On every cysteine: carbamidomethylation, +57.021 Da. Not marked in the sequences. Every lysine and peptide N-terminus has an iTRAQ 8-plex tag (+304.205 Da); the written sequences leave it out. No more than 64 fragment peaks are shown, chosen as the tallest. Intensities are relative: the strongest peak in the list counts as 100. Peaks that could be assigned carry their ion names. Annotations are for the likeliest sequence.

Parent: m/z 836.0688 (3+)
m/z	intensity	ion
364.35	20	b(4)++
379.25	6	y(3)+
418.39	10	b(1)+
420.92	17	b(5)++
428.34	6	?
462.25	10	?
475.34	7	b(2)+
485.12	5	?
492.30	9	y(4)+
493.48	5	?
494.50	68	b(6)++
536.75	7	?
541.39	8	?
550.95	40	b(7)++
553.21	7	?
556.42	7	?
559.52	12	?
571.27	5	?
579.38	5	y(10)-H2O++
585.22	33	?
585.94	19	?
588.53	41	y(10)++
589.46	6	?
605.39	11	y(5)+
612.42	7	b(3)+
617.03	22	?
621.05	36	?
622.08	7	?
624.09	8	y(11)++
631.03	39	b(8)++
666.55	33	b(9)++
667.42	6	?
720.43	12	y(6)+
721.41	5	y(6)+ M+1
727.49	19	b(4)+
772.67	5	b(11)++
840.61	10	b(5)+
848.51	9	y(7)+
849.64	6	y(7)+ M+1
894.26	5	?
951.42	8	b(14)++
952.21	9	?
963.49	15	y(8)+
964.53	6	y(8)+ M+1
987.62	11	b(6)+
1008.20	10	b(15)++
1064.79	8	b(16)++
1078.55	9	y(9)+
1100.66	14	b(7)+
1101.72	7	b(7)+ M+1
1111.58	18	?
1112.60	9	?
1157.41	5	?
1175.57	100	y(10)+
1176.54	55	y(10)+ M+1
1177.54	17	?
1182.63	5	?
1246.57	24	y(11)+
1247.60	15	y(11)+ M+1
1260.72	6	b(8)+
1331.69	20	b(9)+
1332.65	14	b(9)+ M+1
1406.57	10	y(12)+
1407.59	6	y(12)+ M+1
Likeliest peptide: LGHDLM[+15.9949]LCAPDDQDLLM[+15.9949]GR, very high
Elemental formula: C97[13C]7H172N29[15N]O35S3; Mass error: -4.9 ppm; Matched intensity: 73%; Bond coverage: 16 of 18; Neutral mass: 2505.185 Da

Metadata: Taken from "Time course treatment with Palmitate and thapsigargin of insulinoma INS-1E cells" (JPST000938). This sample is of Rattus rattus origin. The enzyme used for digestion was trypsin. Instrument: LTQ Orbitrap Velos, CID. Expect fragment mass errors of up to 0.5 m/z.